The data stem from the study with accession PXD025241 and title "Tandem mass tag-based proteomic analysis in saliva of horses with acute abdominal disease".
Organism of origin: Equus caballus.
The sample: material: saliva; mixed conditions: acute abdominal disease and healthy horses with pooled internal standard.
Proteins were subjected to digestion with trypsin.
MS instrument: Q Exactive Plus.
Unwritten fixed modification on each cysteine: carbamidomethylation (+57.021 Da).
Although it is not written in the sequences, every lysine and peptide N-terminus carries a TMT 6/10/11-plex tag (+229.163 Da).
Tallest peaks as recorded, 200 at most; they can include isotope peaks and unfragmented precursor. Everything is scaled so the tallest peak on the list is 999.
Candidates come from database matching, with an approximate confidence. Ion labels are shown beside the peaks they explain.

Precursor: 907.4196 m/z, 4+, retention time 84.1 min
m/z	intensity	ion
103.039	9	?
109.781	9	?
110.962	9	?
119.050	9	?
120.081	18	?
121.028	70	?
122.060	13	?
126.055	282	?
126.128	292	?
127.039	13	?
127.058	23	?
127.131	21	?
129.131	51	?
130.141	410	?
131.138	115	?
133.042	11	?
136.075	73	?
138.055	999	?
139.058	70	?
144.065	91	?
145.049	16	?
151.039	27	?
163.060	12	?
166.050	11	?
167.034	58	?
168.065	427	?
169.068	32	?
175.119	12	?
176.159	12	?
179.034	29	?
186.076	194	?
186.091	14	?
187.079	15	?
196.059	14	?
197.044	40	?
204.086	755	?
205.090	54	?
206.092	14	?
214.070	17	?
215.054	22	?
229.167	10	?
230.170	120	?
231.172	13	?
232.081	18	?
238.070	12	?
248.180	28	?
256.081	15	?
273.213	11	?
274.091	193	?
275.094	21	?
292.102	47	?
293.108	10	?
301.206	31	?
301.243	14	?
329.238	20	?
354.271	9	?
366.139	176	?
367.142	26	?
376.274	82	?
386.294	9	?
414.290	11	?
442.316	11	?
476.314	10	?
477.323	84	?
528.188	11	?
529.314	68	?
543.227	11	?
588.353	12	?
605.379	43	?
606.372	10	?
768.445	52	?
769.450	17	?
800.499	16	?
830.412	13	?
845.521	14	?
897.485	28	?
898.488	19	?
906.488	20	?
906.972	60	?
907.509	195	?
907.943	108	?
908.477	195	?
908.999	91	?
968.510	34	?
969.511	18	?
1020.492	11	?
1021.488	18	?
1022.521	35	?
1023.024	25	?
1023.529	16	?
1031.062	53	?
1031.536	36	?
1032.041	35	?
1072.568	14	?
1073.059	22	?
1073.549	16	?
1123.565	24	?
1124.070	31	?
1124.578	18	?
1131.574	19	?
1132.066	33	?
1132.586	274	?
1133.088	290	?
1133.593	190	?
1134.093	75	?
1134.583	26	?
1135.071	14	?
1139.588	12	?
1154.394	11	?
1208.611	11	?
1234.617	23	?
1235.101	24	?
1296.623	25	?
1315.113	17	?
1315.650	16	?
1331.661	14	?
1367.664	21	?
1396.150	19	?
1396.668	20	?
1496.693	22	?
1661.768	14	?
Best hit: no confident match
Observed mass: 3625.649 Da